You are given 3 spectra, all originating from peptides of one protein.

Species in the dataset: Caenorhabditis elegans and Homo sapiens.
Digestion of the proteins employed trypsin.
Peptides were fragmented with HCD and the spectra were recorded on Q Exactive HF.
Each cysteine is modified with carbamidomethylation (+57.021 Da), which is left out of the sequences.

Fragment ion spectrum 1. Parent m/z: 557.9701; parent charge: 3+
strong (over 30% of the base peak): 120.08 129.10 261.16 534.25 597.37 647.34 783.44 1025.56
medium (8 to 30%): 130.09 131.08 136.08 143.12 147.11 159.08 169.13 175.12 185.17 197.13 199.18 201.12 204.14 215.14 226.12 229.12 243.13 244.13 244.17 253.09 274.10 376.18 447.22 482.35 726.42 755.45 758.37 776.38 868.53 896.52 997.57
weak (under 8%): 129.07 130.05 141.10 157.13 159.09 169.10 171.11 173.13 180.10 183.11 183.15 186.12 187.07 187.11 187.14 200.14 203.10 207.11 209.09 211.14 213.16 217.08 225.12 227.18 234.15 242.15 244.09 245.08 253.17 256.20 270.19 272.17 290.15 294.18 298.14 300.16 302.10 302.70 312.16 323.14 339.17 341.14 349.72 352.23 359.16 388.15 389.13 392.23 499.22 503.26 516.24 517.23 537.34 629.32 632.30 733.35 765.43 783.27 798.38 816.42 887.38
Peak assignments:
| m/z | ion |
|---|---|
| 147.11 | y1 |
| 261.16 | y2 |
| 131.08 | y2^2+ |
| 376.18 | y3 |
| 447.22 | y4 |
| 534.25 | y5 |
| 647.34 | y6 |
| 776.38 | y7 |
| 270.19 | b2 |
| 482.35 | b4 |
| 597.37 | b5 |
| 726.42 | b6 |
| 783.44 | b7 |
| 392.23 | b7^2+ |
| 896.52 | b8 |
| 1025.56 | b9 |
| 129.10 | y1-18 |
| 130.09 | y1-17 |
| 244.13 | y2-17 |
| 359.16 | y3-17 |
| 516.24 | y5-18 |
| 517.23 | y5-17 |
| 758.37 | y7-18 |
| 253.17 | b2-17 |
| 352.23 | b3-17 |
| 765.43 | b7-18 |
| 868.53 | a8 |
| 997.57 | a9 |
| 143.12 | int(GL-28) |
| 159.08 | int(SA) |
| 171.11 | int(GL) |
| 173.13 | int(IS-28) |
| 183.11 | int(IS-18) |
| 185.17 | int(VL-28) |
| 187.07 | int(EG) |
| 201.12 | int(IS) |
| 213.16 | int(VL) |
| 217.08 | int(DE-28) |
| 229.12 | int(LD) |
| 245.08 | int(DE) |
| 274.10 | int(SAD) |
| 300.16 | int(EGL) |
| 302.10 | int(DEG) |
| 388.15 | int(SADN) |
Ranking: {"IRVLDEGLEISADNK": "almost certain"}

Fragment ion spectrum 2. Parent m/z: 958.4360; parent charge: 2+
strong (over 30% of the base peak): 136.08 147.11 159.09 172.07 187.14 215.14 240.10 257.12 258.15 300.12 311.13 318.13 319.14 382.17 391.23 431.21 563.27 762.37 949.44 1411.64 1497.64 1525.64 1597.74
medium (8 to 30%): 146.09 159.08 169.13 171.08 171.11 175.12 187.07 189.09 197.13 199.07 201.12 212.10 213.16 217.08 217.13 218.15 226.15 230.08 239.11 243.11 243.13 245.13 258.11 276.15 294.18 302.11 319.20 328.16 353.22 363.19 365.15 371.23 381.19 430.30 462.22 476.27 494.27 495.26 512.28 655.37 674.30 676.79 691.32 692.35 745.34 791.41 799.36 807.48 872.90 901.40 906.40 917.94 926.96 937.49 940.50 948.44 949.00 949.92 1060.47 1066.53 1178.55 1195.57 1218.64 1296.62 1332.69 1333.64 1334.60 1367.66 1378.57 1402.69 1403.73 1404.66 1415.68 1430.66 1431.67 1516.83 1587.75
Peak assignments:
| m/z | ion |
|---|---|
| 147.11 | y1 |
| 294.18 | y2 |
| 391.23 | y3 |
| 937.49 | y8 |
| 1066.53 | y9 |
| 1195.57 | y10 |
| 1296.62 | y11 |
| 1411.64 | y12 |
| 1597.74 | y13 |
| 799.36 | y13^2+ |
| 872.90 | y14^2+ |
| 901.40 | y15^2+ |
| 172.07 | b2 |
| 319.14 | b3 |
| 1378.57 | b12 |
| 1525.64 | b13 |
| 1178.55 | y10-17 |
| 302.11 | b3-17 |
| 1497.64 | a13 |
| 949.44 | precursor-18^2+ |
| 949.92 | precursor-17^2+ |
| 159.09 | W immonium |
Ranking: {"NGFWDTEEREGGFPFK": "almost certain"}
Likely co-fragmented peptide: TSELVYNQESEWAEQQWAQTGEEK/3 at m/z 957.43, with b2 189.09, y2 276.15, b3 318.13, b4 431.21, y4 462.22, y5 563.27, y6 691.32, y7 762.37, y8 948.44

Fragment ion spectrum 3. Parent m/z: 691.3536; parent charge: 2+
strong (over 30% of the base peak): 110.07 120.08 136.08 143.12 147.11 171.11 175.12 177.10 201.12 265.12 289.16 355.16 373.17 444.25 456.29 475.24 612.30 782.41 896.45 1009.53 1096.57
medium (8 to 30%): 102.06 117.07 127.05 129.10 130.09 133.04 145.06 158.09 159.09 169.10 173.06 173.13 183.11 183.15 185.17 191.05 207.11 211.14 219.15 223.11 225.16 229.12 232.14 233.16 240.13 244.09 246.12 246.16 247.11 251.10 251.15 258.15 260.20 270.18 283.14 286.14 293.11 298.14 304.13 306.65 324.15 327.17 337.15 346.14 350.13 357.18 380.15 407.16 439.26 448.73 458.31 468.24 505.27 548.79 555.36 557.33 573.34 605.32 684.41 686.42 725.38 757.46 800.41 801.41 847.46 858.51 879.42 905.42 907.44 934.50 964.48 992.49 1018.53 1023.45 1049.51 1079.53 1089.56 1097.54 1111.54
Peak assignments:
| m/z | ion |
|---|---|
| 175.12 | y1 |
| 232.14 | y2 |
| 289.16 | y3 |
| 475.24 | y4 |
| 612.30 | y5 |
| 725.38 | y6 |
| 782.41 | y7 |
| 896.45 | y8 |
| 448.73 | y8^2+ |
| 1009.53 | y9 |
| 505.27 | y9^2+ |
| 1096.57 | y10 |
| 548.79 | y10^2+ |
| 605.32 | y11^2+ |
| 173.06 | b2 |
| 286.14 | b3 |
| 373.17 | b4 |
| 158.09 | y1-17 |
| 879.42 | y8-17 |
| 1079.53 | y10-17 |
| 355.16 | b4-18 |
| 468.24 | b5-18 |
| 145.06 | a2 |
| 258.15 | a3 |
| 110.07 | H immonium |
| 159.09 | W immonium |
Ranking: {"GDLSLNGIHWGGR": "almost certain"}

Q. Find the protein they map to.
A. Galectin (lec-4, Q9GNP5, Caenorhabditis elegans).

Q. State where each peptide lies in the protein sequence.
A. IRVLDEGLEISADNK (101-115), GDLSLNGIHWGGR (136-148), NGFWDTEEREGGFPFK (211-226).

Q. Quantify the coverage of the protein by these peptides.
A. 44 of 283 residues; coverage 16%.